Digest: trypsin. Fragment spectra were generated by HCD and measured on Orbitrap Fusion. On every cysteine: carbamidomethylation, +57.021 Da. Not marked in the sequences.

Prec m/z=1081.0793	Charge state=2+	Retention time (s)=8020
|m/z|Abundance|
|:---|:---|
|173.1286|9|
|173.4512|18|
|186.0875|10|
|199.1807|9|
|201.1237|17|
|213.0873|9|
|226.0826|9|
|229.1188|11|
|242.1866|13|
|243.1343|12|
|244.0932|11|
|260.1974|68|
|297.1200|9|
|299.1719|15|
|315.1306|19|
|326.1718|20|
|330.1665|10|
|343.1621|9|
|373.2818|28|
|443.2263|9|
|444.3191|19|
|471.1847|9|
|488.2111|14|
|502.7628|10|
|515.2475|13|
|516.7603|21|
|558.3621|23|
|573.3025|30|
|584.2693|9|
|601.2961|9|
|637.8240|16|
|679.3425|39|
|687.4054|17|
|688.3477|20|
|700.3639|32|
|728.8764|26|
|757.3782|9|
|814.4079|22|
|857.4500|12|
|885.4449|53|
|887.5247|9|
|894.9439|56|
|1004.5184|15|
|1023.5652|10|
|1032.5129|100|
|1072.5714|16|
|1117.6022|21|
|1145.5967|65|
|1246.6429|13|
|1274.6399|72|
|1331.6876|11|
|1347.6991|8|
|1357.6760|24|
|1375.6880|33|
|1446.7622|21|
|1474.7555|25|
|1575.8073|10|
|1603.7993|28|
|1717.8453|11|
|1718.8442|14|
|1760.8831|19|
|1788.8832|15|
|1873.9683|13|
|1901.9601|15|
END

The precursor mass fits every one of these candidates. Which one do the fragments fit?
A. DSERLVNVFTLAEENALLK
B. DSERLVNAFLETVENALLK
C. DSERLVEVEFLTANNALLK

B, that is, DSERLVNAFLETVENALLK.

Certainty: 0.99
Fragment annotation: int(TV-CO) at 173.1286, int(NA) at 186.0875, int(TV) at 201.1237, int(EN-H2O) at 226.0826, int(VE) at 229.1188, y2-H2O at 242.1866, int(LE) at 243.1343, int(EN) at 244.0932, y2 at 260.1974, int(ENA-H2O) at 297.1200, int(NAL) at 299.1719, int(ENA) at 315.1306, int(ETV) at 330.1665, int(VEN) at 343.1621, y3 at 373.2818, y4 at 444.3191, b4-NH3 at 471.1847, b4 at 488.2111, b9 2+ at 516.7603, y5 at 558.3621, b10 2+ at 573.3025, b5-NH3 at 584.2693, b5 at 601.2961, b11 2+ at 637.8240, b12-H2O 2+ at 679.3425, y6 at 687.4054, b12 2+ at 688.3477, b6 at 700.3639, b13-H2O 2+ at 728.8764, b7 at 814.4079, a8 at 857.4500, b8 at 885.4449, y8 at 887.5247, b16 2+ at 894.9439, a9 at 1004.5184, y18 2+ at 1023.5652, b9 at 1032.5129, precursor-NH3 2+ at 1072.5714, a10 at 1117.6022, b10 at 1145.5967, a11 at 1246.6429, b11 at 1274.6399, a12 at 1347.6991, b12-H2O at 1357.6760, b12 at 1375.6880, a13 at 1446.7622, b13 at 1474.7555, a14 at 1575.8073, b14 at 1603.7993, b15 at 1717.8453, b15 isotope at 1718.8442, a16 at 1760.8831, b16 at 1788.8832, a17 at 1873.9683, b17 at 1901.9601